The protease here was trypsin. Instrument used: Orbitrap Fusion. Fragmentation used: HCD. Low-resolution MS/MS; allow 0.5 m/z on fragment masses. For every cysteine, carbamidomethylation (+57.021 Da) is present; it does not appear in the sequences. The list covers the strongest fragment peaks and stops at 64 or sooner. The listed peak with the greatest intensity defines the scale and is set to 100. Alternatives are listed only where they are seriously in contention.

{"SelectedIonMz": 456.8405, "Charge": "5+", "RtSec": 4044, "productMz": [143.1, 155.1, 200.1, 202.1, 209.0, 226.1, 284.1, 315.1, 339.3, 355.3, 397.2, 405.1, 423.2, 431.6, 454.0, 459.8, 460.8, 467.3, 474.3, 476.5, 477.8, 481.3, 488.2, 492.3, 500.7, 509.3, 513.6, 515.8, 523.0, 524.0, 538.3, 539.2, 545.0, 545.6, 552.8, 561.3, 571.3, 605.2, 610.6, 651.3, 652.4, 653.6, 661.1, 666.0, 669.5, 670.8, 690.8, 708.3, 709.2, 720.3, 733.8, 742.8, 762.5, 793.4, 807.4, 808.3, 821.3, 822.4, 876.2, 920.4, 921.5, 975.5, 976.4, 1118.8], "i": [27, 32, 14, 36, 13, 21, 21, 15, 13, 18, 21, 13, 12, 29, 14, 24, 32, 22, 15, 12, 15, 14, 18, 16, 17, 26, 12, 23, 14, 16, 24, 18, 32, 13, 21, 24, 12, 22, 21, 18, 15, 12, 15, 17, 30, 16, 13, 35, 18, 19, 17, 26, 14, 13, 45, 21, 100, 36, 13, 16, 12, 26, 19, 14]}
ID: AVGHLDDLPGALSNLSDLHAHK (high)
Theoretical neutral mass: 2279.1658 Da
Error: +0.1 ppm
Bond coverage: 13 of 21
Residues whose order the peaks leave open: A1-D7, S13-N14, H21-K22
Peak assignments:
  284.1 y_2+
  355.3 y_3+
  492.3 y_4+
  605.2 y_5+
  720.3 y_6+
  807.4 y_7+
  920.4 y_8+
  460.8 y_8++
  561.3 y_10++
  708.3 b_7+
  821.3 b_8+
  459.8 b_9++
  975.5 b_10+
  488.2 b_10++
  524.0 b_11++
  571.3 b_12-H2O++
  200.1 a_3+
  793.4 a_8+
  709.2 b_7+ isotope
  808.3 y_7+ isotope
  822.4 b_8+ isotope
  976.4 b_10+ isotope